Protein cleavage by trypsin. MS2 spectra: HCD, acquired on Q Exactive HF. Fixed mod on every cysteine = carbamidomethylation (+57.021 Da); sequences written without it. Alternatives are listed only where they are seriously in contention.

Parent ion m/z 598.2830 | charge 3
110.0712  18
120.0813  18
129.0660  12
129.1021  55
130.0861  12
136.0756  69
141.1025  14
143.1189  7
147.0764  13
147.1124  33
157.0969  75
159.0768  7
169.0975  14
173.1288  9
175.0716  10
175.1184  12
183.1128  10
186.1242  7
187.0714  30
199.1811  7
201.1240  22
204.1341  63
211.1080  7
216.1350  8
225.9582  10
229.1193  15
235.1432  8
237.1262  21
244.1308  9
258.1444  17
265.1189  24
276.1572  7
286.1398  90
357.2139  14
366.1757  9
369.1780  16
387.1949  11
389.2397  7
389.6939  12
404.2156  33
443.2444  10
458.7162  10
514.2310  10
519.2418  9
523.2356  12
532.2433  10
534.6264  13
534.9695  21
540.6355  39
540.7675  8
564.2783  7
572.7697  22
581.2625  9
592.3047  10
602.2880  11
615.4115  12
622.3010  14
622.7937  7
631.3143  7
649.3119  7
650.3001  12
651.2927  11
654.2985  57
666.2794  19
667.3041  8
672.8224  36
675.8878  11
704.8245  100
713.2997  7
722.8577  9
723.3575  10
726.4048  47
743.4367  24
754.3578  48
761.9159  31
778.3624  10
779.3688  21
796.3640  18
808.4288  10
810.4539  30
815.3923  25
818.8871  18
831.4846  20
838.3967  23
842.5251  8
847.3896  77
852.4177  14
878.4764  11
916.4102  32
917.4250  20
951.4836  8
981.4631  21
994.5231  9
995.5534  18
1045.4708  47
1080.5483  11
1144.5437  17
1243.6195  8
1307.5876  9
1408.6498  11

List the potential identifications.
VGEVTYVEHLM(ox)DAEGK, 0.99

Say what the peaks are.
{"147.1124": "y1", "204.1341": "y2", "404.2156": "y4", "519.2418": "y5", "666.2794": "y6", "779.3688": "y7", "916.4102": "y8", "458.7162": "y8^2+", "1045.4708": "y9", "523.2356": "y9^2+", "1144.5437": "y10", "572.7697": "y10^2+", "1307.5876": "y11", "654.2985": "y11^2+", "1408.6498": "y12", "704.8245": "y12^2+", "754.3578": "y13^2+", "818.8871": "y14^2+", "847.3896": "y15^2+", "157.0969": "b2", "286.1398": "b3", "649.3119": "b6", "130.0861": "y1-17", "186.1242": "y2-18", "387.1949": "y4-17", "852.4177": "y8-64", "981.4631": "y9-64", "514.2310": "y9-18^2+", "540.7675": "y10-64^2+", "622.3010": "y11-64^2+", "672.8224": "y12-64^2+", "815.3923": "y15-64^2+", "838.3967": "y15-18^2+", "631.3143": "b6-18", "129.1021": "a2", "258.1444": "a3", "159.0768": "internal GE-28", "173.1288": "internal VT-28", "183.1128": "internal VT-18", "187.0714": "internal GE", "201.1240": "internal VT", "211.1080": "internal EV-18", "229.1193": "internal EV", "265.1189": "internal TY", "110.0712": "imm H", "136.0756": "imm Y"}
Looks chimeric with: VHESQSQYSELLLEK/3 at m/z 597.30, with y2 276.1572, b3 366.1757, y3 389.2397, y5 615.4115, b7 796.3640, y7 831.4846